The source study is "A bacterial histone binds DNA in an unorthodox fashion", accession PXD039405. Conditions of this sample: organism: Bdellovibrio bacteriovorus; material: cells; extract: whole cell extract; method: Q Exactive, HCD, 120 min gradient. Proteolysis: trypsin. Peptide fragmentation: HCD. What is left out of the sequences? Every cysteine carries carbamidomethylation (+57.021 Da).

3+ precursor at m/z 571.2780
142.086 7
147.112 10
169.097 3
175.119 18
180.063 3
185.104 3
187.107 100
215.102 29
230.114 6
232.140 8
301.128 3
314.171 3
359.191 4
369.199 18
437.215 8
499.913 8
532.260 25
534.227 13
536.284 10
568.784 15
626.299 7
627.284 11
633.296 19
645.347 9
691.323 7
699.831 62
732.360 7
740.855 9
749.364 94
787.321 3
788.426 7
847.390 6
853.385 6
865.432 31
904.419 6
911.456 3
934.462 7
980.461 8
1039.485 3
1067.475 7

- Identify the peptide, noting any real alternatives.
  DVVFDRN[Deamidated]GYLYHGR
Match probability: 0.99
Next best: none close

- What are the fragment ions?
  a2 at 187.11; y12++ at 749.36; y11++ at 699.83; y7 at 865.43; b2 at 215.10; y4 at 532.26; y1 at 175.12; y3 at 369.20; y9++ at 568.78; internal-FDRN[Deamidated] at 534.23; b12++ at 740.86; y5 at 645.35; y8 at 980.46; y12+++ at 499.91; y2 at 232.14; y10++ at 626.30; y11-NH3++ at 691.32; b9 at 1067.48; b6 at 732.36; b8 at 904.42; b7 at 847.39; a9 at 1039.49; internal-YH at 301.13; y3++ at 185.10; b3 at 314.17